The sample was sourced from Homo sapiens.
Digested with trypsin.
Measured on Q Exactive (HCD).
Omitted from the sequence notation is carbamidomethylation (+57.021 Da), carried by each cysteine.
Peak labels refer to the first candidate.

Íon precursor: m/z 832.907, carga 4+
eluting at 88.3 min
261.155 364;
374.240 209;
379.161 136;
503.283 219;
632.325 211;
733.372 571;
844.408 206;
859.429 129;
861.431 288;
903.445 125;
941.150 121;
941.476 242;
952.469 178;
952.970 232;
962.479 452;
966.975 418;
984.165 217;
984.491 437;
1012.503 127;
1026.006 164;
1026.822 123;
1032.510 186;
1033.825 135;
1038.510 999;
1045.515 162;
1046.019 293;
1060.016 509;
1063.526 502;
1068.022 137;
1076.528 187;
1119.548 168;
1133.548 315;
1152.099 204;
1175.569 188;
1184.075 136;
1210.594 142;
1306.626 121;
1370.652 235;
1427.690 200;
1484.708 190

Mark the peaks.
m/z 261.16: y2 +NK
m/z 374.24: y3 +L
m/z 503.28: y4 +E
m/z 632.33: y5 +E
m/z 733.37: y6 +T
m/z 861.43: y7 +Q
m/z 962.48: y8 +T
m/z 1063.53: y9 +T
m/z 1210.59: y10 +F
m/z 941.15: y23+++
m/z 984.17: y24+++ +E
m/z 1038.51: y25+++ +Y
m/z 379.16: b3 +SQY
m/z 966.98: b16++
m/z 1060.02: b17++ +W
m/z 1133.55: b18++ +F
m/z 1184.08: b19++ +T
m/z 844.41: y7-NH3
m/z 1045.52: y9-H2O
m/z 1175.57: b19-NH3++
m/z 941.48: y23+++ M+1
m/z 984.49: y24+++ M+1

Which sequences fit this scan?
* SQYEALVETNRREVEQWFTTQTEELNK | 99%

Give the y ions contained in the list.
y2, y3, y4, y5, y6, y7, y8, y9, y10, y23, y24 and y25.

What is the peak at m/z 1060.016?
m/z 1060.016 corresponds to b17++, i.e. the first 17 residues (SQYEALVETNRREVEQW), charge 2+.

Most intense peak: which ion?
That's y25+++ at m/z 1038.510, in other words the last 25 residues (YEALVETNRREVEQWFTTQTEELNK), charge 3+.

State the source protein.
Keratin, type I cuticular Ha1 (KRT31, Q15323), residues 230 to 256.